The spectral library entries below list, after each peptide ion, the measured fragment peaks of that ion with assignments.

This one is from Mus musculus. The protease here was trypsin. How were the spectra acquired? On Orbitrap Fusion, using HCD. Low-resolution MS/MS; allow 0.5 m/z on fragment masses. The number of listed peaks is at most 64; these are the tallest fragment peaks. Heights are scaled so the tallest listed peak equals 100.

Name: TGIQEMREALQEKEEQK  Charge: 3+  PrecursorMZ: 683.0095
129.15|29.3 [y(1)-H2O]
130.16|18.7
136.05|14.5
147.09|18.2 [y(1)]
159.09|20.2 [b(2)]
173.16|12.9
229.12|13.2
244.14|17.2 [a(3)]
249.20|13.5
258.13|21.0 [y(2)-NH3]
272.15|14.1 [b(3)]
275.11|13.6 [y(2)]
301.13|11.5
369.23|7.7
383.24|6.5 [b(4)-NH3]
387.15|6.6 [y(3)-NH3]
391.19|7.7
392.13|5.8
404.25|9.2 [y(3)]
408.45|7.4
444.36|7.4
491.04|7.9
494.60|8.2
499.42|8.4
508.83|16.6 [b(9) 2+]
516.51|16.0 [y(8) 2+]
533.23|12.6 [y(4)]
550.07|9.1 [y(13) 3+]
573.20|8.2
586.55|9.8
630.35|23.5 [y(15) 3+]
661.28|14.1 [y(5)]
674.30|16.3
677.05|31.2 [p-H2O 3+]
677.75|30.6
709.51|12.3
746.48|37.9
760.05|25.0 [y(12) 2+]
771.46|14.7
790.48|21.8 [y(6)]
796.53|13.3
815.49|27.6 [y(13)-H2O 2+]
824.47|47.8 [y(13) 2+]
879.68|35.0 [y(14)-H2O 2+]
880.40|21.0
885.52|20.7
888.51|100.0 [y(14) 2+]
901.38|11.2 [y(7)-NH3]
918.33|13.6 [y(7)]
945.05|24.7 [y(15) 2+]
959.59|10.5
966.21|13.6
973.73|17.1 [y(16) 2+]
1016.49|15.1 [b(9)]
1029.81|5.3
1031.53|9.5 [y(8)]
1043.33|5.4
1044.57|5.8
1097.79|6.5
1118.71|7.3
1119.64|10.2
1129.50|9.5 [b(10)]
1137.45|7.1
1138.50|11.7
ID confidence: 0.99

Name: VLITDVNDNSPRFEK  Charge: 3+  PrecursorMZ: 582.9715
129.08|63.8 [y(1)-H2O]
130.19|25.1
147.08|27.8 [y(1)]
185.07|100.0 [a(2)]
187.11|89.6
199.17|22.6
213.18|65.9 [b(2)]
214.12|21.6
215.10|47.8
216.13|30.8
217.14|21.9
242.16|35.0
306.14|9.2
312.13|9.7
316.16|8.9
326.12|11.7 [b(3)]
330.13|11.7
355.26|10.4
401.19|8.6
430.29|9.4 [y(7)-H2O 2+]
431.17|8.4
443.39|8.8
454.02|11.5
481.54|8.8
565.23|15.7
574.59|16.2
576.91|19.1
603.36|33.3 [y(10) 2+]
643.08|15.0
660.71|19.4 [y(11) 2+]
667.57|30.2
676.39|32.6 [y(5)]
682.33|28.6
704.98|29.0
711.40|96.9 [y(12) 2+]
719.76|21.8
765.94|45.8
766.91|28.6
767.95|80.1 [y(13) 2+]
808.61|12.9
809.47|21.4
810.45|18.6
817.44|13.4
824.51|17.0 [y(14) 2+]
877.34|17.2 [y(7)]
923.45|21.7
924.37|35.3
925.39|16.0
949.50|16.1
992.39|16.4 [y(8)]
993.48|13.3
1020.11|4.6
1037.49|22.9
1038.55|11.1
1081.45|3.5
1088.48|3.4 [y(9)-H2O]
1089.34|6.3
1106.43|19.6 [y(9)]
1107.39|15.3 [y(9) iso1]
1205.58|6.0 [y(10)]
1275.47|2.8
1299.52|3.3
1320.53|6.5 [y(11)]
1321.54|7.5
ID confidence: 0.99

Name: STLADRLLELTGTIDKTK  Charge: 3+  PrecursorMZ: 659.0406
129.11|100.0 [y(1)-H2O]
136.09|49.6
140.19|54.7
183.14|77.8
187.07|51.9
189.08|56.0 [b(2)]
201.12|41.2
211.20|80.4
215.08|49.1
217.14|53.1
221.17|56.3
284.17|49.1
306.09|22.9
310.13|24.2
312.19|37.0
313.96|27.4
376.24|23.8 [y(3)]
391.15|21.0
414.09|47.2
432.29|51.7
470.10|30.9
471.19|27.5
486.39|31.5
491.17|31.5 [y(4)]
518.21|26.7
523.97|32.9
544.25|31.8
584.99|26.1
598.38|41.3
599.37|31.9
604.46|46.4 [y(5)]
617.29|45.5
628.10|61.7
639.20|45.3
705.47|46.1 [y(6)]
722.79|49.6
730.67|48.9
762.29|72.0 [y(7)]
771.97|76.4
773.20|57.1
809.57|42.9
811.50|45.6
837.50|73.8 [y(15) 2+]
863.40|88.9 [y(8)]
879.56|42.5
894.11|98.1 [y(16) 2+]
912.31|25.7
913.63|29.3
917.50|26.5
944.53|24.9 [y(17) 2+]
945.68|29.0
999.47|75.6 [b(9)]
1000.53|23.0 [b(9) iso1]
1011.69|19.5
1012.54|21.4
1025.24|17.9
1057.77|17.9
1087.95|21.8
1101.29|15.6
1104.65|14.2
1105.54|17.9 [y(10)]
1112.59|25.4 [b(10)]
1151.45|15.0
1157.41|14.4
ID confidence: 0.99

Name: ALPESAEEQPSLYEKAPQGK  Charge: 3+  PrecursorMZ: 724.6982
129.07|22.2 [y(1)-H2O]
136.09|9.7 [imm. Y]
157.09|32.6 [a(2)]
185.16|17.5 [b(2)]
187.08|7.3 [y(2)-NH3]
199.11|18.9
201.10|6.3
215.16|8.9 [y(4) 2+]
226.18|6.6
227.09|24.7
240.06|6.3
258.16|6.5
314.24|9.8 [y(3)-H2O]
328.16|8.5
378.98|5.6
385.26|4.6
387.34|4.5
397.15|4.5
417.22|5.6
427.83|4.3
429.32|19.8 [y(4)]
452.65|5.1
460.54|7.1
469.24|5.3
500.20|8.9 [y(5)]
511.77|4.6
514.30|6.6
517.32|7.3 [y(9) 2+]
545.38|5.2
588.27|6.3
609.18|18.1 [y(11) 2+]
651.42|8.7
657.48|17.1
660.14|9.1
663.43|100.0 [y(18) 3+]
664.54|9.8
719.35|9.9
737.96|10.4 [y(13) 2+]
757.37|14.5 [y(7)]
771.27|21.3
802.62|14.4 [y(14) 2+]
804.19|12.5
814.40|9.6
829.07|9.4 [y(15)-H2O 2+]
837.89|13.7 [y(15) 2+]
881.54|50.3 [y(16) 2+]
920.45|12.9 [y(8)]
921.54|8.0 [y(8) iso1]
936.64|7.1
937.50|7.9
946.07|20.6 [y(17) 2+]
994.60|40.7 [y(18) 2+]
1002.30|4.6
1014.15|3.5
1022.31|4.5
1030.35|4.7
1033.70|8.5 [y(9)]
1068.42|3.9
1120.52|7.3 [y(10)]
1217.59|22.1 [y(11)]
1218.58|14.8 [y(11) iso1]
1219.71|3.2
1247.48|3.6
1345.66|3.0 [y(12)]
ID confidence: 0.99

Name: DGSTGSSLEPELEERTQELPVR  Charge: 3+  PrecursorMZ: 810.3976
129.14|8.3
143.13|5.7
145.07|5.6 [a(2)]
171.14|10.7
173.07|8.7 [b(2)]
183.07|9.3
211.21|11.0
242.12|9.6 [b(3)-H2O]
244.14|5.8
260.11|7.3 [b(3)]
270.08|6.3
284.13|10.6
315.11|4.6
328.23|4.8
343.08|11.3 [b(4)-H2O]
355.16|5.2
383.20|4.1
400.18|6.3 [b(5)-H2O]
469.14|6.8
477.49|4.6
484.35|11.2 [y(4)]
487.22|4.9 [b(6)-H2O]
499.51|4.5
538.22|4.5
556.13|4.6
564.06|4.4
564.73|4.3
582.37|4.2
592.15|5.1 [b(7)]
613.46|4.0 [y(5)]
624.22|3.9
628.57|4.0
685.35|8.6 [y(11) 2+]
718.04|6.9
750.24|6.0 [y(12) 2+]
788.65|12.0
792.58|7.2
798.52|100.0 [y(13) 2+]
799.31|22.7
862.98|49.2 [y(14) 2+]
863.92|13.0
878.20|12.9
879.34|17.5
880.38|14.4
919.62|36.6 [y(15) 2+]
920.47|10.8
934.95|6.0
963.14|48.2 [y(16) 2+]
964.00|14.8
992.52|5.5
1006.57|41.5 [y(17) 2+]
1007.53|23.1
1034.93|40.9 [y(18) 2+]
1035.65|52.9
1085.62|25.2 [y(19) 2+]
1086.62|12.3
1120.65|5.2
1121.54|4.5
1122.45|4.2
1129.15|4.7 [y(20) 2+]
1167.82|4.1
1172.58|4.5
1236.59|8.3
1237.50|7.3
ID confidence: 0.99

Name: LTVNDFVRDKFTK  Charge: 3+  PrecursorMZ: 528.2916
129.08|29.8 [y(1)-H2O]
130.09|12.4
136.02|14.5
147.06|12.6 [y(1)]
173.10|12.7
187.15|32.4 [a(2)]
201.09|6.7
211.12|4.2
215.12|18.5 [b(2)]
230.19|4.9 [y(2)-H2O]
248.18|10.0 [y(2)]
249.10|4.6
311.09|3.2
317.52|2.7
340.25|2.9
377.10|3.2
395.43|10.5 [b(7) 2+ or y(3)]
396.32|3.7
431.10|3.5
459.68|3.7
464.77|11.6
466.40|3.9
474.12|3.5
493.73|6.2
520.67|10.3 [y(8) 2+]
523.24|8.4 [y(4)]
531.26|13.1 [b(9) 2+]
557.33|15.6
635.39|42.3 [y(10) 2+]
662.40|15.6
676.01|14.3 [y(11)-H2O 2+]
685.00|100.0 [y(11) 2+]
686.02|12.3
694.30|12.5
726.47|11.6 [y(12)-H2O 2+]
727.42|7.0
735.53|74.9 [y(12) 2+]
736.43|18.8
740.43|11.4
771.46|8.6 [b(7)-H2O]
812.42|3.1
846.50|2.8
861.53|2.9
889.48|5.5
891.62|3.2
893.45|3.2 [y(7)]
900.41|14.6
901.37|2.0
918.35|2.4
947.17|2.1
974.40|2.1
975.44|2.5
1023.51|2.0
1040.37|2.9
1041.47|1.8
1075.48|2.4
1121.49|2.6
1122.64|3.4
1155.67|2.5 [y(9)]
1222.59|3.7
1223.56|2.0
1240.61|2.4
1269.62|3.3 [y(10)]
1270.54|2.2 [y(10) iso1]
ID confidence: 0.99